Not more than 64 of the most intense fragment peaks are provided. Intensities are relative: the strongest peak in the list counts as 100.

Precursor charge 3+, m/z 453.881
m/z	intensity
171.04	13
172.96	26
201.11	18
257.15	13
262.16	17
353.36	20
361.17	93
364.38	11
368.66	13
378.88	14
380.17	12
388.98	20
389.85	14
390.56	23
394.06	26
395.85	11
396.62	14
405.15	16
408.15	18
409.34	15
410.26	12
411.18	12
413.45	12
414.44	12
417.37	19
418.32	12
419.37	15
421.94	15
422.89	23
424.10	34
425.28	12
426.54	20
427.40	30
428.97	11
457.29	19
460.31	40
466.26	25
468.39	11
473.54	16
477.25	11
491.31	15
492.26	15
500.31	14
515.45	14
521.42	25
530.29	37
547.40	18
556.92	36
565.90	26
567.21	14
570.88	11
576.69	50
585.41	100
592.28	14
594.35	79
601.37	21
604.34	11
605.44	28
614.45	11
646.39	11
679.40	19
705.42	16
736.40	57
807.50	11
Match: GDQKPDDGSVWR 0.99
Formula: C57H86N18O21
Calculated mass: 1358.6215 Da
Explained intensity: 26%
Bond coverage: 7 of 11
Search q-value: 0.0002
Residues whose order the peaks leave open: G1-D2, P5-D7, W11-R12
Peak identities: 361.17 = y2, 594.35 = y10++, 460.31 = y3, 530.29 = y9++, 172.96 = b2, 466.26 = y8++, 547.40 = y4, 500.31 = b10++, 378.88 = b7++, 411.18 = b4-H2O, 604.34 = y5

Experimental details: Protein cleavage by trypsin. Expect fragment mass errors of up to 0.5 m/z.